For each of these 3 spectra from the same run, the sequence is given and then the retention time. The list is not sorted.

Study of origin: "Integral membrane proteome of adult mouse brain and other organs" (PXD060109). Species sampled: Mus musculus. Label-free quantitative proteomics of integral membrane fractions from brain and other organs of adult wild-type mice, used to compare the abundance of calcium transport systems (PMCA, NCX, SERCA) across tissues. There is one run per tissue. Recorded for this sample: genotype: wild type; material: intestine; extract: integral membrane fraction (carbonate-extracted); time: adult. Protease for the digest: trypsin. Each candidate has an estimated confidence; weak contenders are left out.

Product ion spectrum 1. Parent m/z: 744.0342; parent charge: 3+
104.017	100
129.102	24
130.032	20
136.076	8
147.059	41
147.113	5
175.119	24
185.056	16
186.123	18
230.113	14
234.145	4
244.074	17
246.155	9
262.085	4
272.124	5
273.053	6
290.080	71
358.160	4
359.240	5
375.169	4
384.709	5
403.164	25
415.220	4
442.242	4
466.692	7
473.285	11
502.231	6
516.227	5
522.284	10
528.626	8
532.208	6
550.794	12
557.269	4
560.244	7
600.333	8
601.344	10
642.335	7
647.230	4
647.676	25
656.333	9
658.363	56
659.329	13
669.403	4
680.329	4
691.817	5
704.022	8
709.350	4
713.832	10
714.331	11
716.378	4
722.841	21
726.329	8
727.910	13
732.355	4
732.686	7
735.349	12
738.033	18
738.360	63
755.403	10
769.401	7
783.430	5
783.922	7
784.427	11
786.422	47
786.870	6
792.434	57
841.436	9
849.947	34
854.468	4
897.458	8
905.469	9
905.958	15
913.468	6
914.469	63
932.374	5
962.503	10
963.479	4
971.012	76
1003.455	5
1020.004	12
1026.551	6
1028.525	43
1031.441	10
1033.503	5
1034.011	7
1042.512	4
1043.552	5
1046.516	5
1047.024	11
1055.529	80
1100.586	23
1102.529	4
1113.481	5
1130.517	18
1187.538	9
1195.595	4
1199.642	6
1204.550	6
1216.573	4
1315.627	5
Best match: C[Propionamide]DLEDERVVGKEQGQNLAR 0.90
Peak assignments: 971.012 = y17++ | 290.080 = b2 | 914.469 = y16++ | 738.360 = prec-NH3+++ | 792.434 = y14++ | 658.363 = y6 | 786.422 = y7 | 1028.525 = y18++ | 147.059 = a1 | 849.947 = y15++ | 647.676 = y17+++ | 403.164 = b3 | 175.119 = y1 | 1100.586 = y10 | 722.841 = b12++ | 738.033 = prec-H2O+++ | 1130.517 = b9 | 186.123 = internal-GK | 905.958 = y16-NH3++ | 727.910 = y13++ | 550.794 = y10++ | 1020.004 = y18-NH3++ | 714.331 = b12-NH3++ | 473.285 = y4 | 784.427 = y14-NH3++ isotope | 962.503 = y17-NH3++ | 601.344 = y5 | 522.284 = y9++ | 1031.441 = b8 | 713.832 = b12-H2O++ | 246.155 = y2 | 905.469 = y16-H2O++ | 1187.538 = b10 | 841.436 = y15-NH3++ | 897.458 = y8-H2O | 600.333 = y11++ | 783.922 = y14-NH3++ | 769.401 = y7-NH3 | 466.692 = b7++ | 532.208 = b4 | 786.870 = b13++ | 1199.642 = y11 | 359.240 = y3 | 1113.481 = b9-NH3 | 1315.627 = b11 | 516.227 = b8++ | 1043.552 = y9 | 783.430 = y14-H2O++ | 1003.455 = a8 | 932.374 = b7 | 375.169 = a3 | 262.085 = a2 | 647.230 = b5 | 358.160 = internal-DLE
tR = 59.9 min

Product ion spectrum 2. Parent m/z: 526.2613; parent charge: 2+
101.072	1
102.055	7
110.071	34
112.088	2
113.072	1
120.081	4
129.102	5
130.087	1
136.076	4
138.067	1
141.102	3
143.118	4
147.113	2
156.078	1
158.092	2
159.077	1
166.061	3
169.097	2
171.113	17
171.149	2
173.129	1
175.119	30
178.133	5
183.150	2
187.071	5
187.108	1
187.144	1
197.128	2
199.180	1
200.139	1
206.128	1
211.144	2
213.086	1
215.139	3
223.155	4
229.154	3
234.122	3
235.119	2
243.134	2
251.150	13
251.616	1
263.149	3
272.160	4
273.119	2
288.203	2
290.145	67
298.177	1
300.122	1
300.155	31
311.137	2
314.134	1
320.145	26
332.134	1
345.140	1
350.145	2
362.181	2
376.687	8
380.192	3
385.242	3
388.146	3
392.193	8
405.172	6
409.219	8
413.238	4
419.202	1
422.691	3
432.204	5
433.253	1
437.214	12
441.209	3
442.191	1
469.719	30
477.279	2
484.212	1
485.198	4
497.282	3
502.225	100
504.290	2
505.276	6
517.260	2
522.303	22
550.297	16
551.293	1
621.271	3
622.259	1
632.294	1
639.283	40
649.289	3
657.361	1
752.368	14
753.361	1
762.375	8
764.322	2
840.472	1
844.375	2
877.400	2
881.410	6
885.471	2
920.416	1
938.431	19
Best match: IGELHPDDR 0.99
Peak assignments: 502.225 = y4 | 290.145 = y2 | 639.283 = y5 | 110.071 = imm. H | 300.155 = b3 | 469.719 = y8++ | 175.119 = y1 | 320.145 = y5++ | 522.303 = a5 | 938.431 = y8 | 171.113 = b2 | 550.297 = b5 | 752.368 = y6 | 251.150 = internal-LH | 437.214 = internal-GELH | 376.687 = y6++ | 762.375 = b7 | 102.055 = imm. E | 405.172 = y3 | 881.410 = y7 | 432.204 = y7-H2O++ | 187.071 = internal-GE | 223.155 = internal-LH-CO | 485.198 = y4-NH3 | 272.160 = a3 | 413.238 = b4 | 143.118 = a2 | 441.209 = y7++ | 621.271 = y5-H2O | 385.242 = a4 | 215.139 = internal-EL-CO | 388.146 = y3-NH3 | 380.192 = internal-ELH | 311.137 = y5-H2O++ | 235.119 = internal-HP | 273.119 = y2-NH3 | 517.260 = prec-H2O++ | 350.145 = internal-HPD | 158.092 = y1-NH3 | 362.181 = internal-ELH-H2O | 243.134 = internal-EL | 877.400 = b8 | 112.088 = imm. R-NH3 | 622.259 = y5-NH3 | 484.212 = y4-H2O | 920.416 = y8-H2O | 213.086 = internal-PD | 159.077 = internal-GE-CO | 251.616 = y4++
tR = 79.0 min

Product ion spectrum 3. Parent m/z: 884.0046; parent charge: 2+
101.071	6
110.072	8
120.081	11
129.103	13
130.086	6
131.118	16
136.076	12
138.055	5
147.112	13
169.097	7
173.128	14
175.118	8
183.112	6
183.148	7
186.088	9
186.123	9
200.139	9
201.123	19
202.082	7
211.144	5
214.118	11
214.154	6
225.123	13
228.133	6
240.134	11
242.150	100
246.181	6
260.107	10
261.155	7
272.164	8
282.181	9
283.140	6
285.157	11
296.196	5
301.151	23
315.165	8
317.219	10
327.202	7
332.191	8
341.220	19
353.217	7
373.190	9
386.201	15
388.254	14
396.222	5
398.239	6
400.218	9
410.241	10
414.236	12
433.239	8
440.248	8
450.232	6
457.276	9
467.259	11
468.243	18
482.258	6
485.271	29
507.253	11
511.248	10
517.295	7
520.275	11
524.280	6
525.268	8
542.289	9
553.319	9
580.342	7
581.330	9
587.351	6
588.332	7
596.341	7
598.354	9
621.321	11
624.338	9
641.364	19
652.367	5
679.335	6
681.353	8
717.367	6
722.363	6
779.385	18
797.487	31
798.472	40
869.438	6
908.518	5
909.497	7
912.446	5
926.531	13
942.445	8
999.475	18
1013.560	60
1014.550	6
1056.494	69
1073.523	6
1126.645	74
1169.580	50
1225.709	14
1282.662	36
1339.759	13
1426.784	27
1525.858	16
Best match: LQVSNVLSQPLAQ[Deamidated]AAVK 0.98
Peak assignments: 242.150 = b2 | 1126.645 = y11 | 1013.560 = y10 | 798.472 = y8 | 1426.784 = y14 | 301.151 = internal-VSN | 341.220 = b3 | 641.364 = b6 | 1525.858 = y15 | 388.254 = y4 | 1225.709 = y12 | 129.103 = y1-H2O | 1339.759 = y13 | 147.112 = y1 | 225.123 = b2-NH3 | 926.531 = y9 | 414.236 = internal-SNVL | 317.219 = y3 | 410.241 = b4-H2O | 282.181 = internal-PLA | 400.218 = internal-VSNV | 542.289 = b5 | 624.338 = b6-NH3 | 525.268 = b5-NH3 | 315.165 = internal-QVS | 588.332 = y6 | 327.202 = internal-NVL | 909.497 = y9-NH3 | 517.295 = y5 | 130.086 = y1-NH3 | 524.280 = b5-H2O | 283.140 = internal-VSN-H2O | 101.071 = imm. Q | 246.181 = y2 | 214.154 = a2 | 482.258 = internal-PLAQ[Deamidated]A
tR = 109.9 min